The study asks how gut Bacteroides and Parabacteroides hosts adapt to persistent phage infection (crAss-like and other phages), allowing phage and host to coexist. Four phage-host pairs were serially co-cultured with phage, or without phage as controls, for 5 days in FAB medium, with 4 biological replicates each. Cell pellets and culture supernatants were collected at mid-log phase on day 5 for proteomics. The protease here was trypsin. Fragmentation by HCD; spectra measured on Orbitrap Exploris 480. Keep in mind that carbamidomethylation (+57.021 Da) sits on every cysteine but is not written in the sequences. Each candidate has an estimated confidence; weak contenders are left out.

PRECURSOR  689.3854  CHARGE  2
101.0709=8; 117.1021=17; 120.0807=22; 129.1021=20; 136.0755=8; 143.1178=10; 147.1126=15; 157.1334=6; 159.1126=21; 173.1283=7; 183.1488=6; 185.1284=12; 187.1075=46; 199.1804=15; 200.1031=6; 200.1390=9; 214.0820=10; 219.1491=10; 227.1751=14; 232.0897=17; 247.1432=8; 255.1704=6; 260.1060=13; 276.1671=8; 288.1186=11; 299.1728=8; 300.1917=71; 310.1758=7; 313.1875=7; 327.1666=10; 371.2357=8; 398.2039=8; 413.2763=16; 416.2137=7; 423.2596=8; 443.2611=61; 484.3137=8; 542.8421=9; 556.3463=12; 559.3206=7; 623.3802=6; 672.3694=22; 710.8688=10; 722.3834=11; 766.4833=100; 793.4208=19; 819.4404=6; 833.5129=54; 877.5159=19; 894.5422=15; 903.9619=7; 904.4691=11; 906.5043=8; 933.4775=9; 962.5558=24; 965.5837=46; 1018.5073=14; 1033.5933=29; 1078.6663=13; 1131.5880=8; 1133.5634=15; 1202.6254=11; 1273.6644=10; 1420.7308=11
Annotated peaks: 129.1021 -> y1-18; 136.0755 -> imm Y; 147.1126 -> y1; 214.0820 -> b3-18; 232.0897 -> b3; 310.1758 -> y2; 327.1666 -> b4-18; 398.2039 -> b5-18; 416.2137 -> b5; 423.2596 -> y3; 623.3802 -> y5; 833.5129 -> y7; 962.5558 -> y8; 1033.5933 -> y9
Proposed peptide: SGSLAEPISIIYK (confidence 0.99)
Modified residues: none
Molecular formula: C63H104N14O20
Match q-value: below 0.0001
Residues whose order the peaks leave open: S1-S3, P7-I8, S9-I10
Probably mixed in: SVLIAQPILPGAAK [z=2] - 187.1075 -> b2; 300.1917 -> b3; 413.2763 -> b4; 443.2611 -> y5; 484.3137 -> b5; 556.3463 -> y6; 766.4833 -> y8; 894.5422 -> y9; 965.5837 -> y10; 1078.6663 -> y11